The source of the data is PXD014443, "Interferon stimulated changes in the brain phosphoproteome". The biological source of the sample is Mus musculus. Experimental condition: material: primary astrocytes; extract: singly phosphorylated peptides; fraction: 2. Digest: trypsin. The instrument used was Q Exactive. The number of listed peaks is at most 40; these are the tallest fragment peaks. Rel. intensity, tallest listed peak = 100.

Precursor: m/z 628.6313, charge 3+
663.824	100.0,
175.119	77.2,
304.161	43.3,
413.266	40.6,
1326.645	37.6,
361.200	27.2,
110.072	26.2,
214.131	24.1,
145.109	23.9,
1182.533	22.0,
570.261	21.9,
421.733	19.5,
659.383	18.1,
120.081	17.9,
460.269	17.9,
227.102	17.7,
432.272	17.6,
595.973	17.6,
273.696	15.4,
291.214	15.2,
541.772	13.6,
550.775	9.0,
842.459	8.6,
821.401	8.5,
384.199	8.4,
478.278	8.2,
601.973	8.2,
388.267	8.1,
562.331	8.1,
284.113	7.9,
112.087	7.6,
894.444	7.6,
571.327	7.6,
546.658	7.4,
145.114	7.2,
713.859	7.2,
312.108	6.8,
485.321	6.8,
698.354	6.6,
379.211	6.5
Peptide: (itraq4)-S(ph)FVPEEEK(itraq4)HEER, 99%
Chemical formula: C73[13C]6H123N20[15N]2O29P; Calculated monoisotopic mass: 1882.8706 Da; Error: +0.8 ppm
Assigned peaks: 110.072 is imm(H) | 112.087 is imm(R-17) | 120.081 is imm(F) | 145.109 is whole tag | 175.119 is y_1 | 227.102 is PE internal | 284.113 is a_1 | 304.161 is y_2 | 312.108 is b_1 | 361.200 is b_2-98 | 421.733 is y_5^2+ | 460.269 is b_3-98 | 541.772 is y_7-18^2+ | 550.775 is y_7^2+ | 570.261 is y_4 | 595.973 is parent-98^3+ | 663.824 is y_9^2+ | 842.459 is y_5 | 894.444 is PEEEK(itraq4)H internal | 1326.645 is y_9